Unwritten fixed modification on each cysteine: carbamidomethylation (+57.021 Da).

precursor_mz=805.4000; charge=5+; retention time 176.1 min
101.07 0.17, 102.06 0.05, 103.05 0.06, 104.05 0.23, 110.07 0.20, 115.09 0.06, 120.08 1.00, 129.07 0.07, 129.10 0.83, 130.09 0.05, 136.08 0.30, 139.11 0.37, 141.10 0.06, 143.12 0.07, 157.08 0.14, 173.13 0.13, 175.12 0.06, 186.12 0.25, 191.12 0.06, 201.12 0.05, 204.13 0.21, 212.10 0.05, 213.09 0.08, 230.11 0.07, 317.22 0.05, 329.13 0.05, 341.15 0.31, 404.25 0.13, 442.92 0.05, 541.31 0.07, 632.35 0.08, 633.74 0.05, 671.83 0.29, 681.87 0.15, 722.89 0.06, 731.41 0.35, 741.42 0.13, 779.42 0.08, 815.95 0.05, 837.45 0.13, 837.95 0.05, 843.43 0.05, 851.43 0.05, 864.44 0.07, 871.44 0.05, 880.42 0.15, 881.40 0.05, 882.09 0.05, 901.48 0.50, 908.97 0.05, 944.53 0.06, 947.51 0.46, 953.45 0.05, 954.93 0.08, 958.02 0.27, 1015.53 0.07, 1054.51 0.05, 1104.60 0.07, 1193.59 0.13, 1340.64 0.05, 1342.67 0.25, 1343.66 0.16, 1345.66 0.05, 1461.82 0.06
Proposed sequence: ATGKPPQYIAVHVVPDQLMAFGGSSEPCALCSLHSIGK (90%)
Mods: only the fixed ones; Chemical formula: C177H280N48O53S3; Calculated monoisotopic mass: 4021.9852 Da; Precursor error: -5.4 ppm; Backbone bonds with an ion: 16 of 37; Source protein: Macrophage migration inhibitory factor (MIF, P14174)
Assignments: imm. F = 120.08, y1-H2O = 129.10, b17^2 = 901.48, b14^2 = 731.41, int(PDQ) = 341.15, imm. Y = 136.08, y12^2 = 671.83, b18^2 = 958.02, y12 = 1342.67, y2-H2O = 186.12, imm. M = 104.05, y2 = 204.13, imm. H = 110.07, imm. Q = 101.07, b13^2 = 681.87, y17^2 = 880.42, y4 = 404.25, b16^2 = 837.45, int(SL-CO) = 173.13, y7 = 741.42, int(PD) = 213.09, b12^2 = 632.35, y5 = 541.31, b3 = 230.11, b14 = 1461.82, b14-NH3^2 = 722.89, b8 = 843.43, y3 = 317.22, y1-NH3 = 130.09, b3-H2O = 212.10, int(PCA) = 329.13, b25^3 = 851.43, int(SL) = 201.12, imm. E = 102.06

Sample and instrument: organism=Homo sapiens. Recorded for this sample: material: peripheral blood mononuclear cells; treatment: untreated control; extract: cytoplasmic proteins; method: LC-MS/MS, Q Exactive. Peptide fragmentation: HCD.